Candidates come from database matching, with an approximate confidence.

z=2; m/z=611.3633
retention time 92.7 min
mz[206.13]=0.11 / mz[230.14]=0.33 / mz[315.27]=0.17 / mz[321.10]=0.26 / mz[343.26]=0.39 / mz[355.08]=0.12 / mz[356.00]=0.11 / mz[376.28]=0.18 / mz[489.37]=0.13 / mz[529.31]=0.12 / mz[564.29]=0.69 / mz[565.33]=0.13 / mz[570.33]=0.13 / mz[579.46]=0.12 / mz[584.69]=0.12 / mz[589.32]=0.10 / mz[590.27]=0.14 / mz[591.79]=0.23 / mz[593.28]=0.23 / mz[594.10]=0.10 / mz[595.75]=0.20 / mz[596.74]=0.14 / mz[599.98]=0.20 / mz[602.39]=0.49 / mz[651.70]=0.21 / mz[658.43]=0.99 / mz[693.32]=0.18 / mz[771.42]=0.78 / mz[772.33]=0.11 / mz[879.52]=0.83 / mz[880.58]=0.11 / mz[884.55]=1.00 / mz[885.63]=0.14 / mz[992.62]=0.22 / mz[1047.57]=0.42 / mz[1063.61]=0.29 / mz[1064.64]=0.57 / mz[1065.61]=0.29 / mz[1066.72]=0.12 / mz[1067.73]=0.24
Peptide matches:
  [+229.1629]-LWEIIYR (prob. 99%)
Mass error: +0.0 ppm | Bonds covered: 6 of 6 | Species: Homo sapiens | Observed mass: 1220.712 Da | Order not fixed by the main ion series: none
Fragment ions: 315.27 is a1, 321.10 is y2-NH3, 343.26 is b1, 529.31 is b2, 564.29 is y4, 565.33 is y4 isotope, 602.39 is precursor-H2O^2, 658.43 is b3, 693.32 is y5, 771.42 is b4, 772.33 is b4 isotope, 879.52 is y6, 880.58 is y6 isotope, 884.55 is b5, 885.63 is b5 isotope, 1047.57 is b6

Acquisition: Taxon: Homo sapiens. Exploratory study of the host proteome in bronchoalveolar lavage fluid supernatant from tuberculosis patients, comparing active pretreatment TB cases with clinically cured patients at the end of standard 6-month therapy (one of whom later relapsed). All ten patient samples were multiplexed in a single TMT 10-plex set and fractionated into 10 fractions before LC-MS. BALF supernatant filtered, concentrated, albumin/IgG depleted, acetone precipitated, FASP trypsin digestion, TMT 10-plex labelling, pooled, C18 StageTip high-pH fractionation (10 fractions); nanoLC C18, Orbitrap Fusion Lumos, positive DDA SPS-MS3. Conditions of this sample: material: bronchoalveolar lavage fluid supernatant; mixed groups: active TB pretreatment and end of treatment in one TMT set; extract: albumin and IgG depleted, C18 StageTip fractionated peptides; fraction: fraction 7. Proteolysis: trypsin. Setup: Orbitrap Fusion Lumos, CID. Fragment tolerance: 0.5 m/z.